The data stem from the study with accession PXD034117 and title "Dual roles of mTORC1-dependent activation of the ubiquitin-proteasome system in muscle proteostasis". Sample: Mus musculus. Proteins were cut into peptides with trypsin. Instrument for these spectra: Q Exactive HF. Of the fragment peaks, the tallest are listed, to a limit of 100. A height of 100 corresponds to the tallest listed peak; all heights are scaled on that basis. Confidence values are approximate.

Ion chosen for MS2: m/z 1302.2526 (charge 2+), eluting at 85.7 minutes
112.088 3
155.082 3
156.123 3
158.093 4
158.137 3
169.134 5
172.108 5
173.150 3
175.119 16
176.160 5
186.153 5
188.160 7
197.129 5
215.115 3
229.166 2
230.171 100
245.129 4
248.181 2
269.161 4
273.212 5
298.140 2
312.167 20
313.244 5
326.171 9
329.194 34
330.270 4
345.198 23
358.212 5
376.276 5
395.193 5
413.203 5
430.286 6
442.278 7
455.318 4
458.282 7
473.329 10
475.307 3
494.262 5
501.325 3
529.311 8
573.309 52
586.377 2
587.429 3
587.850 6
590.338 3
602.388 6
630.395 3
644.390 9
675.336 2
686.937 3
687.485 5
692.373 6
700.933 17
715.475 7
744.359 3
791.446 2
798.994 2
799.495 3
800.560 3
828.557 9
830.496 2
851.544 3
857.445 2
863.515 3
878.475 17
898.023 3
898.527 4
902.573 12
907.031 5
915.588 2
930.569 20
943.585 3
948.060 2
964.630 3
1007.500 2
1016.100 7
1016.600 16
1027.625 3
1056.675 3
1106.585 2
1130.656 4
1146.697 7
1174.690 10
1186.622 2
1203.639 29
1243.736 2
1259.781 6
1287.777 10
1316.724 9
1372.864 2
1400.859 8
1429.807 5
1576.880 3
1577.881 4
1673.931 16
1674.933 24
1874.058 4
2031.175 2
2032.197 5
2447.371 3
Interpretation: (tmt)-DLDK(tmt)PFLLPVESVYSIPGR
Probability: 99%
Competing matches: none in contention
PTMs: a TMT 6/10/11-plex tag on the N-terminus and a TMT 6/10/11-plex tag on K4
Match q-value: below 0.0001
Order not fixed by the main ion series: P17-G18
Assignments: 112.088 -> imm R-NH3, 155.082 -> PG internal, 158.093 -> y1-NH3, 169.134 -> PV-CO internal, 175.119 -> y1, 197.129 -> PV internal, 215.115 -> y2-NH3, 230.171 -> tag ion, 245.129 -> PF internal, 312.167 -> y3-NH3, 326.171 -> PVE internal, 329.194 -> y3, 345.198 -> b1, 358.212 -> PFL internal, 413.203 -> PVES internal, 430.286 -> a2, 442.278 -> y4, 455.318 -> K(tmt)P internal, 458.282 -> b2, 529.311 -> y5, 573.309 -> b3, 586.377 -> LDK(tmt) internal, 602.388 -> K(tmt)PF internal, 675.336 -> PVESVY internal, 692.373 -> y6, 715.475 -> K(tmt)PFL internal, 791.446 -> y7, 798.994 -> b10 2+, 799.495 -> b10 2+ isotope, 863.515 -> b11 2+, 878.475 -> y8, 898.023 -> b12-H2O 2+, 898.527 -> b12-H2O 2+ isotope, 902.573 -> a4, 907.031 -> b12 2+, 930.569 -> b4, 948.060 -> b13-NH3 2+, 1016.100 -> y16 2+, 1016.600 -> y16 2+ isotope, 1027.625 -> b5, 1106.585 -> y10, 1146.697 -> a6, 1174.690 -> b6, 1186.622 -> y11-NH3, 1203.639 -> y11, 1259.781 -> a7, 1287.777 -> b7, 1316.724 -> y12, 1372.864 -> a8, 1400.859 -> b8, 1429.807 -> y13, 1576.880 -> y14, 1577.881 -> y14 isotope, 1673.931 -> y15, 1674.933 -> y15 isotope, 2031.175 -> y16